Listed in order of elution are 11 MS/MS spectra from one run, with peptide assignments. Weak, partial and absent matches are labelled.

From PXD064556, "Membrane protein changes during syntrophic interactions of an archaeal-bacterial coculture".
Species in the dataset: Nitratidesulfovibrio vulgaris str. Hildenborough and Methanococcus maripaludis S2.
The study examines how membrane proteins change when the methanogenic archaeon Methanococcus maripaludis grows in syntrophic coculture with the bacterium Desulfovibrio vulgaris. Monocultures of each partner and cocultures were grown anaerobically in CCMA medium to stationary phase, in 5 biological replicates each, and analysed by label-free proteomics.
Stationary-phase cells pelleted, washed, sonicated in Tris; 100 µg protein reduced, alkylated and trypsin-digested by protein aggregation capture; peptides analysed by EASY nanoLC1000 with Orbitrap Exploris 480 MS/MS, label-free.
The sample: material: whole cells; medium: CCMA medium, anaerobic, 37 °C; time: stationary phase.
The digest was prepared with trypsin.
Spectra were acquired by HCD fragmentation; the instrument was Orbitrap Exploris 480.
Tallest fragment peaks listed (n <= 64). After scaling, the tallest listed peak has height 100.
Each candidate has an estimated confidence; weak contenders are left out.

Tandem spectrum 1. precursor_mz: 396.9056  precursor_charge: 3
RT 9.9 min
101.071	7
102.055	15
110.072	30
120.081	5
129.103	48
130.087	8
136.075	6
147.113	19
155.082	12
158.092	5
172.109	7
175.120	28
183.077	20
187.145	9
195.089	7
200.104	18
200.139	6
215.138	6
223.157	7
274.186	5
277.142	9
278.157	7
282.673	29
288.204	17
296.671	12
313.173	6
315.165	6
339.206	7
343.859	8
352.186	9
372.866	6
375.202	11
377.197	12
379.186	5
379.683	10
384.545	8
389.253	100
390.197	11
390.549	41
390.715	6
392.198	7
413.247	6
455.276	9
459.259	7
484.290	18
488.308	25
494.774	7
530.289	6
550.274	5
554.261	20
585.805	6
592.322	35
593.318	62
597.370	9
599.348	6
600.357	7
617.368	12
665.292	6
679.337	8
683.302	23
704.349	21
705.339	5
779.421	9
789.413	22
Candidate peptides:
  IRNAHLALH[Oxidation]K: 65%
  anything else: 35%
Peak annotations:
imm. H	110.07
y(1)-H2O	129.10
y(1)-NH3	130.09
y(1)	147.11
b(5)++	296.67
y(3)	413.25
b(4)	455.28
y(4)	484.29
b(5)	592.32
y(5)	597.37

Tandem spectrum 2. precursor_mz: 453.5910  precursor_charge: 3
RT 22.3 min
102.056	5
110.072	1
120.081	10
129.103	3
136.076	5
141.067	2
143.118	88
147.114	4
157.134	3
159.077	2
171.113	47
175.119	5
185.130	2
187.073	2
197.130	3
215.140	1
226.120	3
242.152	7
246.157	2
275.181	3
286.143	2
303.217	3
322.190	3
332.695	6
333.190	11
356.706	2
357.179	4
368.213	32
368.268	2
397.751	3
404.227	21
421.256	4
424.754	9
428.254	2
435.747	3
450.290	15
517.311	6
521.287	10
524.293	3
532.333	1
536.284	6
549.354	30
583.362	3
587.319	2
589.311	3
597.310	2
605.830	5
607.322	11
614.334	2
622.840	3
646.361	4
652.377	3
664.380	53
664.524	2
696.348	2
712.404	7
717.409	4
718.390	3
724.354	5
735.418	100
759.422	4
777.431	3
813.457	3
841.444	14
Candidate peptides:
  LARLEEEIASAR selected as M+1: 90%
Chemical formula: C57H100N18O20
Peak annotations:
imm. E	102.06
a(2)	157.13
y(1)	175.12
b(2)	185.13
y(2)	246.16
y(3)	333.19
b(6)++	356.71
y(4)	404.23
y(5)	517.31
b(5)	583.36
y(10)++	587.32
y(11)-NH3++	614.33
y(11)++	622.84
y(6)	646.36
b(6)	712.40
a(7)	813.46
b(7)	841.44

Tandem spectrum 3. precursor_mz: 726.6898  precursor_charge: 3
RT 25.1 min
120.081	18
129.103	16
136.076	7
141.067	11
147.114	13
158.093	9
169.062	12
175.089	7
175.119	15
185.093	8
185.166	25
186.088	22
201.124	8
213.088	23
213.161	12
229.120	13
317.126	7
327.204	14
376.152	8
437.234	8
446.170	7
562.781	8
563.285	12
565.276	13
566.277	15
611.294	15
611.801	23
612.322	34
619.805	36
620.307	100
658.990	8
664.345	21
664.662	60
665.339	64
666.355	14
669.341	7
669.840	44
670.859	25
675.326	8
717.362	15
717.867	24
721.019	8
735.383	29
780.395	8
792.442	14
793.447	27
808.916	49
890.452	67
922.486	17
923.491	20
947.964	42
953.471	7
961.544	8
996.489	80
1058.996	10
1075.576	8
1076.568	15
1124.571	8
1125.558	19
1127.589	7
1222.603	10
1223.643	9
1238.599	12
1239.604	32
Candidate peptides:
  ANPDYFEGRPHIDEVVYR selected as M+1: 99%
Chemical formula: C98H141N27O30
Peak annotations:
imm. F	120.08
imm. Y	136.08
a(2)	158.09
b(2)-NH3	169.06
y(1)	175.12
b(2)	186.09
int PDY	376.15
y(16)+++	664.66
y(11)++	670.86
y(12)++	735.38
y(6)	780.40
y(13)++	808.92
y(14)++	890.45
y(15)++	947.96
y(16)++	996.49
y(9)	1127.59

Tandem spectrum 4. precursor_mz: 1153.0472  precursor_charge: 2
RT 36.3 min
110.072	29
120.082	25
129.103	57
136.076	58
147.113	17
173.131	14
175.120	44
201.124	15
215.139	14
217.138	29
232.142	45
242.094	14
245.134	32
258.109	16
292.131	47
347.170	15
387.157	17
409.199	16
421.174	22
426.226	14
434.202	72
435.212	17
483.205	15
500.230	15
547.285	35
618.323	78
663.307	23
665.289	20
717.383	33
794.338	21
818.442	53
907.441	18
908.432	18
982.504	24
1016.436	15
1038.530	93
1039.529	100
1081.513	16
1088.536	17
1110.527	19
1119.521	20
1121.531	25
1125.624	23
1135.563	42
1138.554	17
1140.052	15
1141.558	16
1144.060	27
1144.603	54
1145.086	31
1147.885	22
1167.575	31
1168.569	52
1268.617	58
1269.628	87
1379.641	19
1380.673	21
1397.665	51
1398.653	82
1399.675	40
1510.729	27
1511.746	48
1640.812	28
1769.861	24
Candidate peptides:
  MLYQEELETEGYTVALSDGR selected as M+1: 99%
Chemical formula: C99H154N24O37S
Peak annotations:
imm. Y	136.08
y(1)	175.12
a(2)	217.14
y(2)	232.14
b(2)	245.13
y(3)	347.17
int YQE	421.17
y(4)	434.20
y(5)	547.29
y(6)	618.32
y(7)	717.38
b(6)	794.34
y(8)	818.44
b(7)	907.44
y(10)	1038.53
y(10) iso1	1039.53
b(9)-H2O	1119.52
y(11)	1167.58
y(11) iso1	1168.57
y(12)	1268.62
y(12) iso1	1269.63
y(13)-H2O	1379.64
y(13)	1397.67
y(14)	1510.73

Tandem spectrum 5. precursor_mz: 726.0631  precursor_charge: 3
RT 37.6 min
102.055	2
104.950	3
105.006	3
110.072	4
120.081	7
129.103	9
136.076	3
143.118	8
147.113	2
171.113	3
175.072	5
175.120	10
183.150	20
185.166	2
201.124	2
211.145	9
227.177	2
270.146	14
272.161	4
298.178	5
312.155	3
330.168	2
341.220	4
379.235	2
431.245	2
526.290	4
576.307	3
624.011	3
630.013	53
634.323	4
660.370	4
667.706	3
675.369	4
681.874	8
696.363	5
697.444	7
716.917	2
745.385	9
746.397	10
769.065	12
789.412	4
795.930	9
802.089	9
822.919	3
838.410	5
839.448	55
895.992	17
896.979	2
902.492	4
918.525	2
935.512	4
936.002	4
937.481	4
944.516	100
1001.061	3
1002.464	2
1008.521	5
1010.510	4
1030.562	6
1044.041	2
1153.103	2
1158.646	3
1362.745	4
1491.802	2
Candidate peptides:
  SSIPISVEGFKQLEKELDR selected as M+1: 99%
Chemical formula: C96H159N25O32
Peak annotations:
imm. E	102.06
imm. F	120.08
b(2)	175.07
y(1)	175.12
int IP-CO	183.15
int SI	201.12
int IP	211.15
b(3)-H2O	270.15
int SIP	298.18
int PISVE	526.29
y(16)+++	630.01
y(5)	660.37
y(17)+++	667.71
y(11)++	681.87
y(12)++	746.40
y(6)	789.41
y(13)++	795.93
y(14)++	839.45
y(15)++	895.99
y(7)	902.49
y(16)-H2O++	935.51
y(16)-NH3++	936.00
y(16)++	944.52
y(17)++	1001.06
y(8)	1030.56
y(9)	1158.65
y(11)	1362.75
y(12)	1491.80

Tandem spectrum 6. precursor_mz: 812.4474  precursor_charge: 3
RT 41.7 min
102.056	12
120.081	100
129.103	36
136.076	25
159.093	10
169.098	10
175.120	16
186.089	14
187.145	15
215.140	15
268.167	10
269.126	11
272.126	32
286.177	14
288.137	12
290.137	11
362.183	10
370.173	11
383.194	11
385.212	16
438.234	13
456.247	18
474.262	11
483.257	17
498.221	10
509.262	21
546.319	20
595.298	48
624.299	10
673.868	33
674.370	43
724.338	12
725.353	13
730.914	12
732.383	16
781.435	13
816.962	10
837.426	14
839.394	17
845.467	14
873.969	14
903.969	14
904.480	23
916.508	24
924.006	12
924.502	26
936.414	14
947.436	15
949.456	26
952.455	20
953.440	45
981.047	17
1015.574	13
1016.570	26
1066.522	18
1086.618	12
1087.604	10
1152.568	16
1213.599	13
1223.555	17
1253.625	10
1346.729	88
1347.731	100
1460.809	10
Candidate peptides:
  TSTLALTN[Deamidated]ATLPYAVALADKGWR selected as M+1: 85%
  TSTLALTNATLPYAVALADKGWR selected as M+2: 5%
Either deamidation, or the instrument picked a heavier isotope.
Chemical formula: C110H176N28O34
Peak annotations (best match):
imm. Y	136.08
imm. W	159.09
y(1)	175.12
int TLA-H2O	268.17
b(3)-H2O	272.13
int TLA	286.18
b(3)	290.14
b(4)-H2O	385.21
b(5)-H2O	456.25
b(5)	474.26
y(4)	546.32
y(12)++	673.87
y(12)++ iso1	674.37
y(6)	732.38
y(7)	845.47
y(16)++	873.97
y(8)	916.51
y(17)++	924.50
y(18)++	981.05
y(9)	1015.57
y(9) iso1	1016.57
y(10)	1086.62
y(12)	1346.73
y(12) iso1	1347.73

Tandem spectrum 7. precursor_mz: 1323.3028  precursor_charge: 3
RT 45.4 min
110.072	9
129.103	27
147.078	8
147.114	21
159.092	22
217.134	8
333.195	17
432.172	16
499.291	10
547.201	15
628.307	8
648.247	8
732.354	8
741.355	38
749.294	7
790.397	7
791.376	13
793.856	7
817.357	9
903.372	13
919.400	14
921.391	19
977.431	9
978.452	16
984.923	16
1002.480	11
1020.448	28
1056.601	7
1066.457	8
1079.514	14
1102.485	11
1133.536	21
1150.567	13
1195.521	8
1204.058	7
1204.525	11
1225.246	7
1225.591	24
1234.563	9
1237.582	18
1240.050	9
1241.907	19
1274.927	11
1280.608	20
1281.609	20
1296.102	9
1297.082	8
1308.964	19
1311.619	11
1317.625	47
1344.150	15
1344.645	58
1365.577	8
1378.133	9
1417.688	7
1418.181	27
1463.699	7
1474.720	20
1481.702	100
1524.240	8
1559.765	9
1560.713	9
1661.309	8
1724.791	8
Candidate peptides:
  MYHDTTTAVLFPGQGSQ[Deamidated]EPGMGRDLAEASAEAMALWK: 45%
  MYHDTTTAVLFPGQ[Deamidated]GSQEPGMGRDLAEASAEAMALWK: 35%
  anything else: 20%
Same sequence; the site is what is uncertain.
Peak annotations (best match):
imm. H	110.07
y(1)-H2O	129.10
y(1)	147.11
imm. W	159.09
y(2)	333.20
b(3)	432.17
b(4)	547.20
b(5)	648.25
b(6)	749.29
b(8)-H2O	903.37
b(8)	921.39
y(19)++	1002.48
b(9)	1020.45
b(10)	1133.54
b(11)	1280.61
b(11) iso1	1281.61
y(25)++	1296.10
parent-NH3+++	1317.63
y(26)++	1344.65
y(27)++	1418.18
y(28)++	1474.72
b(28)++	1481.70
y(29)++	1524.24
y(30)++	1559.77
b(30)++	1560.71

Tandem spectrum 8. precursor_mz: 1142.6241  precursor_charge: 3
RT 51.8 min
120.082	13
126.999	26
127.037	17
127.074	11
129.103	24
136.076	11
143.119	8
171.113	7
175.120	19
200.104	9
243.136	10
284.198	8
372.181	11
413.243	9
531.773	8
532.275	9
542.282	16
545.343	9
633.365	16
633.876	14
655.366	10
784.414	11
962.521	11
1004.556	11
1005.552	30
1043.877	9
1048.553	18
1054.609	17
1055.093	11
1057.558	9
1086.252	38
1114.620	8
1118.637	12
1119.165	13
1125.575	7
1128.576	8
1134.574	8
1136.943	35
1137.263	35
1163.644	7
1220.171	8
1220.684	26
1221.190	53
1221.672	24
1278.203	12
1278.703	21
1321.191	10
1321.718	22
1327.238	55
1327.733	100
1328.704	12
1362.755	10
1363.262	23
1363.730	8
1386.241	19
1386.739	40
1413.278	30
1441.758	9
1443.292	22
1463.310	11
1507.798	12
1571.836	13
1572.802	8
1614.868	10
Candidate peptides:
  AVIEELESDGFKVMQ[Deamidated]AAELVPGLRAPEGVLTR: 85%
  anything else: 15%
Chemical formula: C151H249N39O49S
Peak annotations:
imm. F	120.08
a(2)	143.12
b(2)	171.11
y(1)	175.12
b(3)	284.20
int IEE	372.18
b(4)	413.24
b(5)	542.28
y(5)	545.34
y(12)++	633.37
b(6)	655.37
b(7)	784.41
y(20)++	1054.61
y(21)++	1118.64
parent-NH3+++	1136.94
y(23)++	1220.68
y(23)++ iso1	1221.19
y(24)++	1278.20
y(24)++ iso1	1278.70
y(25)++	1321.72
y(26)++	1386.24
y(26)++ iso1	1386.74
y(29)++	1571.84

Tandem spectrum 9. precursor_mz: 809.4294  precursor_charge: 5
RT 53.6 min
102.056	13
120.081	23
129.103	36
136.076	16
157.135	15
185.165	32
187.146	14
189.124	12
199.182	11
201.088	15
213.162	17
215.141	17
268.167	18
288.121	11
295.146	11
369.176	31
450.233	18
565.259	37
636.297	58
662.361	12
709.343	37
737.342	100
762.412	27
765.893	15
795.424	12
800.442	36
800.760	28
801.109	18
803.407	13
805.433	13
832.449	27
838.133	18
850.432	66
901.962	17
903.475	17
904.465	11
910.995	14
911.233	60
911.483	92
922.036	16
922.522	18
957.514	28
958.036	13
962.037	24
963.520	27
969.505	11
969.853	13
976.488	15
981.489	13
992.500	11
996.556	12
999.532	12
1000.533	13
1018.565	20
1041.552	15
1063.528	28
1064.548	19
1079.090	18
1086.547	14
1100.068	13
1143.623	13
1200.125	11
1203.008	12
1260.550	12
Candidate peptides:
  LGGIYTHAYSPQEILN[Deamidated]GAENAGLSIKEALKMLNEAGLR: 25%
  LGGIYTHAYSPQEILNGAENAGLSIKEALKMLN[Deamidated]EAGLR: 15%
  LGGIYTHAYSPQEILNGAENAGLSIKEALKMLNEAGLR selected as M+1: 10%
  anything else: 50%
Peak annotations (best match):
imm. E	102.06
imm. Y	136.08
b(12)-NH3++	636.30
b(13)++	709.34
y(22)+++	762.41
b(14)++	765.89
b(8)-H2O	795.42
y(23)+++	800.76
y(8)	903.48
y(17)++	922.04
b(9)	976.49
b(10)	1063.53
y(20)++	1079.09

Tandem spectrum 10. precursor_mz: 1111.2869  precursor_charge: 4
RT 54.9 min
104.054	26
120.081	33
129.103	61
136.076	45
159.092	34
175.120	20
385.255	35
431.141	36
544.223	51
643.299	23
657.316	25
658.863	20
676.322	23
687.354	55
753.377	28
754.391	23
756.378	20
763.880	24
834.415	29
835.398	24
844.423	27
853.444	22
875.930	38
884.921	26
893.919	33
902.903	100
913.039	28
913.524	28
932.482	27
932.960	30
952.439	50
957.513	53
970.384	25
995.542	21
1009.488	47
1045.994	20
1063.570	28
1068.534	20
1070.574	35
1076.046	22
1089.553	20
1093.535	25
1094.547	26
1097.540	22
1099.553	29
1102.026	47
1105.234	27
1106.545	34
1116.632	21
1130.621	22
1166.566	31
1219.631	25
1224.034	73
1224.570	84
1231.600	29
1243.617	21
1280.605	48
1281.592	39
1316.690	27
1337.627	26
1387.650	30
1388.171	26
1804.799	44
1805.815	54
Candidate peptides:
  GGEPPHVAVLLSTDM[Oxidation]YTLIDEDAIVPYDSIMKPEEMAFTK selected as M+3: 40%
  GGEPPHVAVLLSTDMYTLIDEDAIVPYDSIM[Oxidation]KPEEMAFTK selected as M+3: 15%
  anything else: 45%
Same sequence; the site is what is uncertain.
Peak annotations (best match):
imm. M	104.05
imm. F	120.08
y(1)-H2O	129.10
imm. Y	136.08
b(14)++	687.35
b(9)	844.42
y(15)-H2O++	884.92
y(15)++	893.92
y(8)	952.44
b(10)	957.51
b(11)	1070.57
b(35)+++	1281.59

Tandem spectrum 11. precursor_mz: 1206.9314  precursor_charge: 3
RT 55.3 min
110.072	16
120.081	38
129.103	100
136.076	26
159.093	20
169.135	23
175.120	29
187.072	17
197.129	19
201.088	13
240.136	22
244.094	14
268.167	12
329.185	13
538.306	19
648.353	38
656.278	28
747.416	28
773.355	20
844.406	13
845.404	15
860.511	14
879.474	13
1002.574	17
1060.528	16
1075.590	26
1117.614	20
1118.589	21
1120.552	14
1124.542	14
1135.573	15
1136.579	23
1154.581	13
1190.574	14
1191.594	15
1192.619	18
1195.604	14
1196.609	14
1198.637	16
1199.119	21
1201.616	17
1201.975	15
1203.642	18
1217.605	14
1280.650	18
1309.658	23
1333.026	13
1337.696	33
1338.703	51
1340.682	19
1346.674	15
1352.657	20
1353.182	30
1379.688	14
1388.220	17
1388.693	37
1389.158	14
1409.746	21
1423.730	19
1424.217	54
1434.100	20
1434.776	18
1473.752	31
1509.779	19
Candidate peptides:
  DAAETWVAASGMSAPEHLAAAATAGYDAALVGTALMR selected as M+1: 90%
Chemical formula: C156H245N43O52S2
Peak annotations:
imm. H	110.07
imm. Y	136.08
imm. W	159.09
y(1)	175.12
b(2)	187.07
int VAAS	329.19
y(6)	648.35
b(6)-H2O	656.28
y(7)	747.42
b(7)	773.36
y(8)	860.51
y(10)	1002.57
y(11)	1117.61
y(23)++	1135.57
y(12)	1280.65
y(13)	1337.70
y(13) iso1	1338.70
y(15)	1509.78